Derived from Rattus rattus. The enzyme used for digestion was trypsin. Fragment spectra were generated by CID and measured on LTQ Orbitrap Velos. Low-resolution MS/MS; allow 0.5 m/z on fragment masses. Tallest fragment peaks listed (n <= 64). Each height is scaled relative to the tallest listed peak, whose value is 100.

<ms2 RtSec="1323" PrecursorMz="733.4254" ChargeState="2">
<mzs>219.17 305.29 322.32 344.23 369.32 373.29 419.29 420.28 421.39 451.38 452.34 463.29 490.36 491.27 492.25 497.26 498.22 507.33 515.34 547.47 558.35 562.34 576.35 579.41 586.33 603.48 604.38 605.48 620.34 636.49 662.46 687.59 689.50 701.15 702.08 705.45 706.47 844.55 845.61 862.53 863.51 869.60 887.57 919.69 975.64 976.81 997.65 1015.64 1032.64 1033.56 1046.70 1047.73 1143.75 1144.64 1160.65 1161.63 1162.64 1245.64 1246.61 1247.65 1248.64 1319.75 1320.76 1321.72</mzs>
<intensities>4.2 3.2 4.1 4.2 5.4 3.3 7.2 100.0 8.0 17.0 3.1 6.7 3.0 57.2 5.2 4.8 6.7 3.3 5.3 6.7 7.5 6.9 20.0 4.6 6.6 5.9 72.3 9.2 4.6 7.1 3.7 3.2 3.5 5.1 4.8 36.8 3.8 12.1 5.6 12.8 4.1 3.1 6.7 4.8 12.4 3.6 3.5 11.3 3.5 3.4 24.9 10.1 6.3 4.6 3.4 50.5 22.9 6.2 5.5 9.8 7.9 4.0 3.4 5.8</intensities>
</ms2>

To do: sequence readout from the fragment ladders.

Precursor m/z = 733.4254, charge = 2+, neutral mass = 1464.836 Da.

y fragments, read from the C-terminus, starting with one water and one proton (19.018):
y1 451.38: +432.36 = K(+304.21)
y2 579.41: +128.03 = Q
y3 636.49: +57.08 = G
y5 862.53: +226.04 = a gap (could be E + P, or L/I + L/I, in either order)
y6 975.64: +113.11 = L/I
y7 1046.70: +71.06 = A
Difference between MH+ and the last y ion: 419.14 = D with the terminal +304.21

b series read N-terminus first; origin at a proton (1.007):
b1 420.28: +419.27 = D with the terminal +304.21
b2 491.27: +70.99 = A
b3 604.38: +113.11 = L/I
b? 887.57: +283.19 = a gap (could be P + W, in either order)
b? 1015.64: +128.07 = Q
MH+ less water exceeds the last b ion by 432.19, corresponding to K(+304.21)

The steps fix [+304.2054]-DAL(226.04 Da)GQK[+304.2054], where a mass stands for residues that they leave open. L = Leu or Ile.

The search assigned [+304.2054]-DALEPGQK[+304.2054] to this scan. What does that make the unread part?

226.04 Da is EP, whose residues add up to 226.095.
The whole peptide comes to 1464.840 Da, against 1464.836 measured.

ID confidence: 99%
Annotated peaks: b1 420.28; b1 M+1 421.39; y1 451.38; y1 M+1 452.34; a2 463.29; b2 491.27; b2 M+1 492.25; y2-NH3 562.34; a3 576.35; y2 579.41; b3-H2O 586.33; b3 604.38; b3 M+1 605.48; y3 636.49; a4 705.45; y5-H2O 844.55; y5 862.53; y5 M+1 863.51; b6-H2O 869.60; b6 887.57; y6 975.64; y6 M+1 976.81; b7-H2O 997.65; b7 1015.64; y7 1046.70; y7 M+1 1047.73